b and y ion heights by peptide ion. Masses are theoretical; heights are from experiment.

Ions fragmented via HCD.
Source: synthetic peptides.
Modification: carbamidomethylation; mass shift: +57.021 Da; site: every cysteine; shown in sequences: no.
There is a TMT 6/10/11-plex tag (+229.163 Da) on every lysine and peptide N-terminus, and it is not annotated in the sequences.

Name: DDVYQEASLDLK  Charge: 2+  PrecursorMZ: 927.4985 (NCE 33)
345.197: 220 (b1) | 376.276: 380 (y1) | 460.224: 790 (b2) | 489.360: 1000 (y2) | 559.292: 350 (b3) |
604.387: 190 (y3) | 717.471: 90 (y4) | 722.356: 220 (b4) | 804.503: 140 (y5) | 850.414: 170 (b5) |
875.540: 180 (y6) | 979.457: 190 (b6) | 1004.583: 110 (y7) | 1050.494: 110 (b7) | 1132.641: 80 (y8) |
1137.526: 70 (b8) | 1250.610: 30 (b9) | 1295.704: 100 (y9) | 1365.637: 200 (b10) | 1394.773: 70 (y10) |
1478.721: 30 (b11) | 1509.800: 30 (y11)

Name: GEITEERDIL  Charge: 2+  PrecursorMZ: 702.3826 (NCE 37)
132.102: 50 (y1) | 245.186: 70 (y2) | 287.192: 100 (b1) | 416.234: 350 (b2) | 516.314: 180 (y4) |
522.780: 160 (b7++) | 529.318: 260 (b3) | 559.290: 50 (y9++) | 580.293: 1000 (b8++) | 630.366: 310 (b4) |
636.835: 160 (b9++) | 645.357: 590 (y5) | 759.409: 530 (b5) | 875.447: 120 (y7) | 888.451: 210 (b6) |
988.531: 190 (y8) | 1117.573: 60 (y9)

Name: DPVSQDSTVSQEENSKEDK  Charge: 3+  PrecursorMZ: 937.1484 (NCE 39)
345.197: 1000 (b1) | 376.276: 450 (y1) | 442.250: 80 (b2) | 489.305: 20 (y4++) | 491.303: 90 (y2) |
532.821: 60 (y5++) | 541.318: 220 (b3) | 589.843: 80 (y6++) | 620.345: 70 (y3) | 628.350: 80 (b4) |
654.364: 60 (y7++) | 718.885: 30 (y8++) | 756.409: 50 (b5) | 782.915: 20 (y9++) | 826.431: 70 (y10++) |
871.436: 150 (b6) | 875.965: 30 (y11++) | 926.489: 20 (y12++) | 958.468: 40 (b7) | 970.005: 70 (y13++) |
977.603: 20 (y4) | 1027.518: 20 (y14++) | 1059.516: 50 (b8) | 1064.635: 20 (y5) | 1091.547: 10 (y15++) |
1135.063: 30 (y16++) | 1158.584: 40 (b9) | 1178.678: 30 (y6) | 1217.585: 30 (b18++) | 1233.124: 60 (y18++) |
1245.616: 10 (b10) | 1307.721: 20 (y7) | 1436.763: 20 (y8) | 1651.854: 20 (y10)

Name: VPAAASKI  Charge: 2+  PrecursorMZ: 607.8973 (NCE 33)
329.239: 1000 (b1) | 443.782: 80 (y7++) | 489.360: 20 (y2) | 497.328: 20 (b3) | 542.350: 50 (b7++) |
568.366: 20 (b4) | 576.392: 50 (y3) | 639.403: 20 (b5) | 647.429: 40 (y4) | 718.466: 40 (y5) |
789.503: 20 (y6) | 886.556: 690 (y7)

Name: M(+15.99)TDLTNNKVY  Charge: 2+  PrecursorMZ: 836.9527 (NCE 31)
377.206: 185 (b1) | 593.280: 370 (b3) | 638.407: 222 (y3) | 696.881: 444 (b8++) | 706.364: 74 (b4) |
746.416: 481 (b9++) | 752.450: 222 (y4) | 807.412: 74 (b5) | 866.493: 296 (y5) | 967.541: 370 (y6) |
1035.498: 37 (b7) | 1080.625: 1000 (y7) | 1195.652: 741 (y8) | 1296.700: 481 (y9)

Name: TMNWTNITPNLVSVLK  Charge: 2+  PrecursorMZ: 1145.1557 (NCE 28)
331.218: 130 (b1) | 376.276: 620 (y1) | 462.258: 160 (b2) | 489.360: 450 (y2) | 576.301: 260 (b3) |
588.428: 150 (y3) | 675.460: 550 (y4) | 762.381: 350 (b4) | 774.529: 190 (y5) | 863.428: 280 (b5) |
887.613: 60 (y6) | 977.471: 330 (b6) | 1090.555: 810 (b7) | 1098.708: 1000 (y8) | 1191.603: 920 (b8) |
1199.756: 690 (y9) | 1312.840: 150 (y10) | 1426.883: 190 (y11) | 1515.783: 90 (b11) | 1527.931: 220 (y12) |
1614.851: 110 (b12)